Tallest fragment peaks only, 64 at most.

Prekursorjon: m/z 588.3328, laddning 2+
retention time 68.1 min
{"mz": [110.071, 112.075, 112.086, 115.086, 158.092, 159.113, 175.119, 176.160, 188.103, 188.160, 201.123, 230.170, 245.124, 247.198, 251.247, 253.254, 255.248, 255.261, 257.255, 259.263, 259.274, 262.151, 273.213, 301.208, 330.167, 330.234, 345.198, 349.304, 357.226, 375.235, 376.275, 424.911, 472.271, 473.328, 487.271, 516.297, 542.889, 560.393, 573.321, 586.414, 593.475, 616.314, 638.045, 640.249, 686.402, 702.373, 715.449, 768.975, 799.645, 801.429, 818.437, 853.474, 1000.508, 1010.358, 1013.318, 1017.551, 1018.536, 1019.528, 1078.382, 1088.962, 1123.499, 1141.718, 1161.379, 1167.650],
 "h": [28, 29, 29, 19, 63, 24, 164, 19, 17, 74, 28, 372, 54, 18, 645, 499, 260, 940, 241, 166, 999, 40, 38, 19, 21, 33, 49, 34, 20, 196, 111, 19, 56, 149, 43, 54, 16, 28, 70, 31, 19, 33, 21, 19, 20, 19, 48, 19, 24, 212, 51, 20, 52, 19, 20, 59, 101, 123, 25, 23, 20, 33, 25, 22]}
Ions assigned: 175.119 [y1]; 262.151 [y2]; 375.235 [y3]; 818.437 [y7]; 472.271 [b2]; 573.321 [b3]; 686.402 [b4]; 801.429 [b5]; 158.092 [y1-17]; 245.124 [y2-17]; 357.226 [y3-18]; 330.234 [a1]; 112.086 [Imm-R-17]; 230.170 [tag ion]
Proposed sequence: [+229.1629]-QNTLDLSR
Chance of being right: 0.90
Could also be: nothing close
PTMs: a TMT 6/10/11-plex tag on the N-terminus | Monoisotopic mass: 1174.6509 Da | Precursor mass error: +0.1 ppm | Share of listed intensity explained: 20% | Backbone bonds with an ion: 7 of 7 | Species: Mytilus galloprovincialis | Observed mass: 1174.651 Da | Residues whose order the peaks leave open: none

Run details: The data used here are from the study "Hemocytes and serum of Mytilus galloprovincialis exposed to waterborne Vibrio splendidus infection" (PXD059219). The origin of the sample is Mytilus galloprovincialis. Protease: trypsin. The instrument in this experiment was LTQ Orbitrap Elite.